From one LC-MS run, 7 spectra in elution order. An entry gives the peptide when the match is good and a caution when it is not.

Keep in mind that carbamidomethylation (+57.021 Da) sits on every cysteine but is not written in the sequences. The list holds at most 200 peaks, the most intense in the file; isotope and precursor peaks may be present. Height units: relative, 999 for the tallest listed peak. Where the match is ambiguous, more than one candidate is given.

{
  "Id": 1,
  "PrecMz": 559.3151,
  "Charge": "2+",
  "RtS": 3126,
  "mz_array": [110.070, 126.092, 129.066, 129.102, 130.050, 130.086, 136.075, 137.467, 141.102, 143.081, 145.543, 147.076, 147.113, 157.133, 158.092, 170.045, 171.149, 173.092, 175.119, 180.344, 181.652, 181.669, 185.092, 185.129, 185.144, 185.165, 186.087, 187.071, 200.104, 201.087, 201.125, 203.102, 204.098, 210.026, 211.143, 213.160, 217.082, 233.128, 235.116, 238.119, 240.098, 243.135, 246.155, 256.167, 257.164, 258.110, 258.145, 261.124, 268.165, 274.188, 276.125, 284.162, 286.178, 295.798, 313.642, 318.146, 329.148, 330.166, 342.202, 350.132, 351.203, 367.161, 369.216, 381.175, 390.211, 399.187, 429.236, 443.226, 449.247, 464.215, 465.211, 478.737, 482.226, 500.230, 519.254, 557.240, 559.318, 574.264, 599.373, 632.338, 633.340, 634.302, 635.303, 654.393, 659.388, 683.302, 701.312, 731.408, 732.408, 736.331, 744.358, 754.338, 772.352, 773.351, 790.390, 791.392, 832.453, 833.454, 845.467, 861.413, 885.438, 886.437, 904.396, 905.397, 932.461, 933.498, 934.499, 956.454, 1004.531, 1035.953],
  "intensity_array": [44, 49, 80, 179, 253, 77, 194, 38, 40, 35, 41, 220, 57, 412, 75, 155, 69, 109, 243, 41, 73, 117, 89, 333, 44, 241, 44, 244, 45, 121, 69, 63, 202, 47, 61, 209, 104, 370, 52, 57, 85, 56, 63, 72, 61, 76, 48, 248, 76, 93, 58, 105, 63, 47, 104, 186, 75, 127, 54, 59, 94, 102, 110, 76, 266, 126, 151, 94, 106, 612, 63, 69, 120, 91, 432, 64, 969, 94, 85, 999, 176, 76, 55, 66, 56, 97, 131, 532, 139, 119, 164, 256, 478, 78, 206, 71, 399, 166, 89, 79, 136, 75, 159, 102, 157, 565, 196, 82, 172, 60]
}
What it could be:
#1 LATTVLESQR: 0.99
Ions assigned: 175.119 -> y1; 390.211 -> y3; 519.254 -> y4; 632.338 -> y5; 731.408 -> y6; 832.453 -> y7; 933.498 -> y8; 1004.531 -> y9; 185.129 -> b2; 286.178 -> b3; 599.373 -> b6; 158.092 -> y1-17; 268.165 -> b3-18; 369.216 -> b4-18; 157.133 -> a2; 559.318 -> prec^2; 330.166 -> internal-LES; 342.202 -> internal-VLE; 429.236 -> internal-VLES; 633.340 -> y5 M+1; 732.408 -> y6 M+1; 833.454 -> y7 M+1; 934.499 -> y8 M+1

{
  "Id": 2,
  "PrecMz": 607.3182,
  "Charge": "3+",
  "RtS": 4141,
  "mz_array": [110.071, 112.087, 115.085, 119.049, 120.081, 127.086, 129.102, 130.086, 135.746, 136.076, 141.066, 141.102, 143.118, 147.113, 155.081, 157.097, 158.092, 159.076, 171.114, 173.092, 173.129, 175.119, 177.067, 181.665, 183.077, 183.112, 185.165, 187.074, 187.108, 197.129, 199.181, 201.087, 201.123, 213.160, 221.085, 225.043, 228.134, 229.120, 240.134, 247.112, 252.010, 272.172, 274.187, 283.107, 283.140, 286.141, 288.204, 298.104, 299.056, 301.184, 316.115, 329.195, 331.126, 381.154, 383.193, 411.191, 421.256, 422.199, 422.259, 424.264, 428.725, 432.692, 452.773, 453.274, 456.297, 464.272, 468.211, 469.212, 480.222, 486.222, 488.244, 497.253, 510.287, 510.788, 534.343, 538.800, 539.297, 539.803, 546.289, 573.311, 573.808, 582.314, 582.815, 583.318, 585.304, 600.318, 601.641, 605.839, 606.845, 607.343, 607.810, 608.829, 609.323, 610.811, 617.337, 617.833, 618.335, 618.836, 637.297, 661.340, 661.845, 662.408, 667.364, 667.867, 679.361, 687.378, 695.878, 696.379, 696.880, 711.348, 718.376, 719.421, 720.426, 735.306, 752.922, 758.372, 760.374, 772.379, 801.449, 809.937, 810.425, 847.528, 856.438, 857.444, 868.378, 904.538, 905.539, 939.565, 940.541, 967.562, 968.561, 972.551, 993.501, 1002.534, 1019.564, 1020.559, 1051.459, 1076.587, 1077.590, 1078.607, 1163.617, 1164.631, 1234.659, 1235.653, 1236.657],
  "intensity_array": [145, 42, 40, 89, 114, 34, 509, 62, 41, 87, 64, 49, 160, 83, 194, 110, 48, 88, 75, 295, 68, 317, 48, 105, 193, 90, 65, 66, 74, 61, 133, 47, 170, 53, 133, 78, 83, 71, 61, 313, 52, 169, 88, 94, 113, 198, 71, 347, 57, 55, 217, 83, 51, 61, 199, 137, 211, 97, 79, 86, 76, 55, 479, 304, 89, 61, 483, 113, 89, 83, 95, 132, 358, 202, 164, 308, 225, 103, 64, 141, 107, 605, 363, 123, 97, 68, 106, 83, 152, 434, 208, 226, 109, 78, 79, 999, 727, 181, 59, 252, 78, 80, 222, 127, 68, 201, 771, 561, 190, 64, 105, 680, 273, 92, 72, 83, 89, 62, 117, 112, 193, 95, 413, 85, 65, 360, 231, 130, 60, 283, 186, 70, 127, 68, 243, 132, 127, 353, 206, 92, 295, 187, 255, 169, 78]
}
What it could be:
#1 EADLGVASGN[+0.9840]GKGQIFVR via the M+1 peak: 0.90
Ions assigned: 175.119 -> y1; 274.187 -> y2; 421.256 -> y3; 534.343 -> y4; 662.408 -> y5; 719.421 -> y6; 847.528 -> y7; 424.264 -> y7^2; 904.538 -> y8; 452.773 -> y8^2; 1019.564 -> y9; 510.287 -> y9^2; 1076.587 -> y10; 538.800 -> y10^2; 1163.617 -> y11; 582.314 -> y11^2; 1234.659 -> y12; 617.833 -> y12^2; 667.364 -> y13^2; 695.878 -> y14^2; 809.937 -> y16^2; 201.087 -> b2; 316.115 -> b3; 486.222 -> b5; 158.092 -> y1-17; 1002.534 -> y9-17; 573.311 -> y11-18^2; 609.323 -> y12-17^2; 183.077 -> b2-18; 298.104 -> b3-18; 411.191 -> b4-18; 468.211 -> b5-18; 173.092 -> a2; 129.102 -> internal-GV-28; 141.066 -> internal-AS-18; 143.118 -> internal-LG-28; 157.097 -> internal-GV; 159.076 -> internal-AS; 171.114 -> internal-LG; 201.123 -> internal-DL-28; 228.134 -> internal-GVA; 229.120 -> internal-DL; 286.141 -> internal-DLG; 331.126 -> internal-ASGN[+0.9840]; 112.087 -> Imm-R-17; 120.081 -> Imm-F; 422.259 -> y3 M+1; 453.274 -> y8^2 M+1; 469.212 -> b5-18 M+1; 510.788 -> y9^2 M+1; 539.297 -> y10^2 M+1; 539.803 -> y10^2 M+2; 573.808 -> y11-18^2 M+1; 582.815 -> y11^2 M+1; 583.318 -> y11^2 M+2; 618.335 -> y12^2 M+1; 618.836 -> y12^2 M+2; 667.867 -> y13^2 M+1; 696.379 -> y14^2 M+1; 696.880 -> y14^2 M+2; 720.426 -> y6 M+1; 905.539 -> y8 M+1; 1020.559 -> y9 M+1; 1077.590 -> y10 M+1; 1235.653 -> y12 M+1; 1236.657 -> y12 M+2

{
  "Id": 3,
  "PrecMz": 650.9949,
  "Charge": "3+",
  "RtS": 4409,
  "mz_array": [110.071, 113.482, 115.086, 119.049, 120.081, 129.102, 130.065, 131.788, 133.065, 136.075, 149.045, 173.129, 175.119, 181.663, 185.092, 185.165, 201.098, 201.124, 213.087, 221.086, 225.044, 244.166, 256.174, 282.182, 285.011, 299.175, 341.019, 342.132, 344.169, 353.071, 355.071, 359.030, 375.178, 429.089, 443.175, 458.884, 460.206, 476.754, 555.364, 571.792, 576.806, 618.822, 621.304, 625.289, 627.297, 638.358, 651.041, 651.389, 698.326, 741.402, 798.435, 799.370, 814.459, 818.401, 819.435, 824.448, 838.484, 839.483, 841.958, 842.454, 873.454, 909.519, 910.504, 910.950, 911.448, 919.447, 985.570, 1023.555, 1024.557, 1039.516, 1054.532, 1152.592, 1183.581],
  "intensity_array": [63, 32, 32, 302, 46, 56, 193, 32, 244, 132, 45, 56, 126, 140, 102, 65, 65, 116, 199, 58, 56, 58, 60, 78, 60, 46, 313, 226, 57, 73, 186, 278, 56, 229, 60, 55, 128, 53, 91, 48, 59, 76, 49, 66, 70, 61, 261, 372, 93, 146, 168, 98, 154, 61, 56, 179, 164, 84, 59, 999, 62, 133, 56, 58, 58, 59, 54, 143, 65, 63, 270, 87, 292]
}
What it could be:
#1 LSVVRPADANETAYAW[+31.9898]R: 0.80
#2 something else: 0.20
Ions assigned: 175.119 -> y1; 627.297 -> y4; 698.326 -> y5; 799.370 -> y6; 919.447 -> y16^2; 201.124 -> b2; 555.364 -> b5; 838.484 -> b8; 909.519 -> b9; 1023.555 -> b10; 1152.592 -> b11; 576.806 -> b11^2; 375.178 -> y2-18; 282.182 -> b3-18; 618.822 -> b12-17^2; 173.129 -> a2; 136.075 -> Imm-Y; 839.483 -> b8 M+1; 1024.557 -> b10 M+1

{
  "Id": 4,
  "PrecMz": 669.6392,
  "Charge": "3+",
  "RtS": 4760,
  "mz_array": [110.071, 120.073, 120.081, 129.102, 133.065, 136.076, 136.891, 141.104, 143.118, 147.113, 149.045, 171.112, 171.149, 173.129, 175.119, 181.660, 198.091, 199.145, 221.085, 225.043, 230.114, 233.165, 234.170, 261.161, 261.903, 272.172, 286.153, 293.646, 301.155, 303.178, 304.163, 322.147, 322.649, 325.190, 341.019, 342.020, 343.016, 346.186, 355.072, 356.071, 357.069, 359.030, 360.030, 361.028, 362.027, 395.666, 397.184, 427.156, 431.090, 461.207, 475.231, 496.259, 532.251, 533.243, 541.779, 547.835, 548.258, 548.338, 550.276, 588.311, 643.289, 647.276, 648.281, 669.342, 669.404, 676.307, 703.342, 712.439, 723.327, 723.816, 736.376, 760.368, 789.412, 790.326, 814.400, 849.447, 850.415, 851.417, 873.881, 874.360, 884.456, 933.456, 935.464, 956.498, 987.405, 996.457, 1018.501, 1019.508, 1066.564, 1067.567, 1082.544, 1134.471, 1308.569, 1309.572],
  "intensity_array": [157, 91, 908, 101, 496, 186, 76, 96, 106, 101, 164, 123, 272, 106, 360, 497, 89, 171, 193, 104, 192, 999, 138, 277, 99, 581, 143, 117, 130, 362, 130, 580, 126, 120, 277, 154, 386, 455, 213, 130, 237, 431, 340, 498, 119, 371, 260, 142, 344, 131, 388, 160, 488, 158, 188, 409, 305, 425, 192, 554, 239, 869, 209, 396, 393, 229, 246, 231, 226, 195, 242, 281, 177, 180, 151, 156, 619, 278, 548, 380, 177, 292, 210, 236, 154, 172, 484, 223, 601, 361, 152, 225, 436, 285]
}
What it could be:
#1 FITEAHGCW[+31.9898]LIDADGNR: 0.85
#2 something else: 0.15
Ions assigned: 175.119 -> y1; 346.186 -> y3; 461.207 -> y4; 532.251 -> y5; 647.276 -> y6; 760.368 -> y7; 1308.569 -> y11; 873.881 -> y15^2; 261.161 -> b2; 1134.471 -> b9; 233.165 -> a2; 110.071 -> Imm-H; 120.081 -> Imm-F; 234.170 -> a2 M+1; 648.281 -> y6 M+1; 1309.572 -> y11 M+1

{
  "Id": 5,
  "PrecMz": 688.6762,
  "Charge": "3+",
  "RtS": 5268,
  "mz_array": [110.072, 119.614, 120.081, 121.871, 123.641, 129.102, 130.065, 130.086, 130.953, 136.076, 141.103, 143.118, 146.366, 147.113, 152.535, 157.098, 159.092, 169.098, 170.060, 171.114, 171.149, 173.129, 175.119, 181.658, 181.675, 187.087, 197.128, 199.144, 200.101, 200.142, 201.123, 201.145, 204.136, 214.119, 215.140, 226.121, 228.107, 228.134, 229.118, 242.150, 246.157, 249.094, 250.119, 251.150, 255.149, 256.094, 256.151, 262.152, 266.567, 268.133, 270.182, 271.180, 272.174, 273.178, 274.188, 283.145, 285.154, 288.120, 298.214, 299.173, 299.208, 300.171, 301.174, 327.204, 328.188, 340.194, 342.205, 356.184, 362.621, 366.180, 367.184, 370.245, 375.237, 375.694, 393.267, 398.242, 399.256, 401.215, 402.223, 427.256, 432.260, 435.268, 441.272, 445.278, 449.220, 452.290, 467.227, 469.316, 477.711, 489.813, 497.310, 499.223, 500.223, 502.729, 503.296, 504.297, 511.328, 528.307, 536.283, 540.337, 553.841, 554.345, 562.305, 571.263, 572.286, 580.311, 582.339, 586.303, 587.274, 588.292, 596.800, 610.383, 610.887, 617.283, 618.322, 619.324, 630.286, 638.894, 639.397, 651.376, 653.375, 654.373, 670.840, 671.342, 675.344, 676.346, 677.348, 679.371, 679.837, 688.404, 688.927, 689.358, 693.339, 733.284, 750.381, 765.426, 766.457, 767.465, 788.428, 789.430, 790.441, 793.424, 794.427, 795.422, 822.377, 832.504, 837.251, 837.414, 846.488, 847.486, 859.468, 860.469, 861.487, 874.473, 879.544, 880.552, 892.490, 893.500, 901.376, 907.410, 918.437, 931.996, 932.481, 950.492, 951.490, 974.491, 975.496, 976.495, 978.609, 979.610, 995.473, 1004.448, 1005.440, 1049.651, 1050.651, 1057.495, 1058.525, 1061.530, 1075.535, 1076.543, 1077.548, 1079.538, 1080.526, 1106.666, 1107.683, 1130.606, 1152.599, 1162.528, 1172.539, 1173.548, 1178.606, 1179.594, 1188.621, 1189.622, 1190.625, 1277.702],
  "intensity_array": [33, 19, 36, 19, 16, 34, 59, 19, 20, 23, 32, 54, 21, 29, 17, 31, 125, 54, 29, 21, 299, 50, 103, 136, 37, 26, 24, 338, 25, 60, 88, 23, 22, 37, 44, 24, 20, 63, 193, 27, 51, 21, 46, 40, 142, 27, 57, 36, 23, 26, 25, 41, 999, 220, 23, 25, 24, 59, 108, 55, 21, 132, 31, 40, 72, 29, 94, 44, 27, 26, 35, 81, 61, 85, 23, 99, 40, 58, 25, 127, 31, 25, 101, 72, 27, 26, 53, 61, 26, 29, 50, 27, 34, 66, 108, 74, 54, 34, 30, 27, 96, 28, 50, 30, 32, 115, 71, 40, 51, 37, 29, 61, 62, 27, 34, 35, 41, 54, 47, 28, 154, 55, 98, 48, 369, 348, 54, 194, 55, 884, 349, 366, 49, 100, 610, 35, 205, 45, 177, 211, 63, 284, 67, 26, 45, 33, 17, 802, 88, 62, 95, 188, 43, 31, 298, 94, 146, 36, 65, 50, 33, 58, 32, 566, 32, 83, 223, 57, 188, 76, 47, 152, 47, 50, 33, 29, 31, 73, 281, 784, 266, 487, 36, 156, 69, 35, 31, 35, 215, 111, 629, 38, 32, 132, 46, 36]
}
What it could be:
#1 HLDTIVNVPAPSW[+3.9949]DAGDPR: 0.85
#2 something else: 0.15
Ions assigned: 175.119 -> y1; 272.174 -> y2; 630.286 -> y6; 1004.448 -> y9; 502.729 -> y9^2; 1172.539 -> y11; 693.339 -> y13^2; 251.150 -> b2; 366.180 -> b3; 467.227 -> b4; 580.311 -> b5; 679.371 -> b6; 340.194 -> b6^2; 793.424 -> b7; 892.490 -> b8; 255.149 -> y2-17; 449.220 -> b4-18; 562.305 -> b5-18; 874.473 -> b8-18; 765.426 -> a7; 110.072 -> Imm-H; 159.092 -> Imm-W; 256.151 -> y2-17 M+1; 273.178 -> y2 M+1; 794.427 -> b7 M+1; 893.500 -> b8 M+1; 1173.548 -> y11 M+1

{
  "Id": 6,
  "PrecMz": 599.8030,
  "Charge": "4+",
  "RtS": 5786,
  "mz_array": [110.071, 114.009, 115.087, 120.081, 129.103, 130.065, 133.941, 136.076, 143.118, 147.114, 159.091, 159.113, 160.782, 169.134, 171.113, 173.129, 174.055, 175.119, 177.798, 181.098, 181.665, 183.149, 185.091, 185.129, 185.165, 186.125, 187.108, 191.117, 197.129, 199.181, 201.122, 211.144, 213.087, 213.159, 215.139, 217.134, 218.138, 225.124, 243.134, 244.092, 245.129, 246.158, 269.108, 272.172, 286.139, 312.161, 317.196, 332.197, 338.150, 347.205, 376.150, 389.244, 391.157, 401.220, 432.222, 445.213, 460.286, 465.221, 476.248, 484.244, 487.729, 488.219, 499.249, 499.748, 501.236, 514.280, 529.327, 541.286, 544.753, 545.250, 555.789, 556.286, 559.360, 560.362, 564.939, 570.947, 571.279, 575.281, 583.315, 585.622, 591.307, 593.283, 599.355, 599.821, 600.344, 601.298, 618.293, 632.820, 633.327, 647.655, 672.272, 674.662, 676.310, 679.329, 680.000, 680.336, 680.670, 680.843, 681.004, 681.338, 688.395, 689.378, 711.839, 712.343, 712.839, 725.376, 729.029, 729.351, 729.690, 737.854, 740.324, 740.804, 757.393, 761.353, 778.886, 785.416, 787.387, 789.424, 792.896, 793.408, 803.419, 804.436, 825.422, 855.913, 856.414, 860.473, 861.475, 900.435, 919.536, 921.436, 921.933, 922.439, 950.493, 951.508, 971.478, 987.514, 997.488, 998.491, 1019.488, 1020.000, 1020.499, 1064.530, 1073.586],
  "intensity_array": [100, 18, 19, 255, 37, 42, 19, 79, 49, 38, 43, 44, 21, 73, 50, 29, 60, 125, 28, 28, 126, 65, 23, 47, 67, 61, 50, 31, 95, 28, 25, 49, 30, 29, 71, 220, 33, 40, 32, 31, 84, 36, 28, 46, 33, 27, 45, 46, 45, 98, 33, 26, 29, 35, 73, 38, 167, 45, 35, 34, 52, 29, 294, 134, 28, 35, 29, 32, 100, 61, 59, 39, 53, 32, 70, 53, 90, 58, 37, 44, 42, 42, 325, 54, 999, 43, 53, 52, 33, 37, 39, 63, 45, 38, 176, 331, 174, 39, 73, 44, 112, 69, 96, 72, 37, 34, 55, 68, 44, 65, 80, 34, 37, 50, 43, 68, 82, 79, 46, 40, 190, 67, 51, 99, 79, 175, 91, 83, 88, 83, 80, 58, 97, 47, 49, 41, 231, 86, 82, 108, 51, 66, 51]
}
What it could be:
#1 LPFPVMHVDTGHNFDEVIATR via the M+1 peak: 0.99
Ions assigned: 175.119 -> y1; 347.205 -> y3; 460.286 -> y4; 559.360 -> y5; 688.395 -> y6; 803.419 -> y7; 950.493 -> y8; 1064.530 -> y9; 680.336 -> y12^2; 737.854 -> y13^2; 787.387 -> y14^2; 855.913 -> y15^2; 570.947 -> y15^3; 921.436 -> y16^2; 647.655 -> y17^3; 1019.488 -> y18^2; 680.000 -> y18^3; 729.029 -> y19^3; 571.279 -> y20^4; 211.144 -> b2; 785.416 -> y7-18; 729.351 -> y13-17^2; 804.436 -> b7-18; 183.149 -> a2; 110.071 -> Imm-H; 120.081 -> Imm-F; 560.362 -> y5 M+1; 680.843 -> y12^2 M+1; 856.414 -> y15^2 M+1; 921.933 -> y16^2 M+1; 922.439 -> y16^2 M+2

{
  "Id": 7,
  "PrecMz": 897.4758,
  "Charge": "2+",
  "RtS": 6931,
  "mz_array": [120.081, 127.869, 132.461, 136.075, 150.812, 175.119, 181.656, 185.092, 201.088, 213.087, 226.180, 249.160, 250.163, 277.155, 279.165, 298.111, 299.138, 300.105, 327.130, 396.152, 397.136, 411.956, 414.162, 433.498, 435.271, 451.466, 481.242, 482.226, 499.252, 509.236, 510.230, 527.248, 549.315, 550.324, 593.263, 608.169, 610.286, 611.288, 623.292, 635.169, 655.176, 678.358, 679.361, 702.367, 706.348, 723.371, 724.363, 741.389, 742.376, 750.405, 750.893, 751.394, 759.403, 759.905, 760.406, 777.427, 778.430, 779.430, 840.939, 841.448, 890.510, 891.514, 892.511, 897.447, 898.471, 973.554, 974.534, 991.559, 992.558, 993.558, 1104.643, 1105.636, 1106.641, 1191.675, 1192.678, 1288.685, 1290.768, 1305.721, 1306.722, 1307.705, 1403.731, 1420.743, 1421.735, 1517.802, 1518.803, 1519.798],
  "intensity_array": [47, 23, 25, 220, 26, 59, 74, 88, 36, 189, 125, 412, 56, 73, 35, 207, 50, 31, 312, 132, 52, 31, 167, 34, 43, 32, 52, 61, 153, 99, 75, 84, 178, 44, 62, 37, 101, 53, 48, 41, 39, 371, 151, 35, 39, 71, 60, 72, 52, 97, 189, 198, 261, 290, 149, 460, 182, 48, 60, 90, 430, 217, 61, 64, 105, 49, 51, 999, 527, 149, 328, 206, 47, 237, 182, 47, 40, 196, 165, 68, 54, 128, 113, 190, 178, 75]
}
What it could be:
#1 LYPDNSLTLVENFLR: 0.99
Ions assigned: 175.119 -> y1; 435.271 -> y3; 549.315 -> y4; 678.358 -> y5; 777.427 -> y6; 890.510 -> y7; 991.559 -> y8; 1104.643 -> y9; 1191.675 -> y10; 1305.721 -> y11; 1420.743 -> y12; 1517.802 -> y13; 759.403 -> y13^2; 840.939 -> y14^2; 277.155 -> b2; 973.554 -> y8-18; 974.534 -> y8-17; 1288.685 -> y11-17; 1403.731 -> y12-17; 702.367 -> y12-17^2; 750.405 -> y13-18^2; 750.893 -> y13-17^2; 249.160 -> a2; 185.092 -> internal-PD-28; 213.087 -> internal-PD; 327.130 -> internal-PDN; 414.162 -> internal-PDNS; 527.248 -> internal-PDNSL; 120.081 -> Imm-F; 136.075 -> Imm-Y; 250.163 -> a2 M+1; 679.361 -> y5 M+1; 751.394 -> y13-17^2 M+1; 759.905 -> y13^2 M+1; 760.406 -> y13^2 M+2; 778.430 -> y6 M+1; 779.430 -> y6 M+2; 841.448 -> y14^2 M+1; 891.514 -> y7 M+1; 892.511 -> y7 M+2; 992.558 -> y8 M+1; 993.558 -> y8 M+2; 1105.636 -> y9 M+1; 1106.641 -> y9 M+2; 1192.678 -> y10 M+1; 1306.722 -> y11 M+1; 1421.735 -> y12 M+1; 1518.803 -> y13 M+1; 1519.798 -> y13 M+2

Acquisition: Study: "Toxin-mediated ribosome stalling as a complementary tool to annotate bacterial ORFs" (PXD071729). Taxon: Mycobacterium tuberculosis H37Rv. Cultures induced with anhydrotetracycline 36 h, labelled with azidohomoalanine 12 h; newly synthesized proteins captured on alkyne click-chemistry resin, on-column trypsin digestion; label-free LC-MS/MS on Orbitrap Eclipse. Protein cleavage by trypsin. These spectra were measured on Orbitrap Eclipse.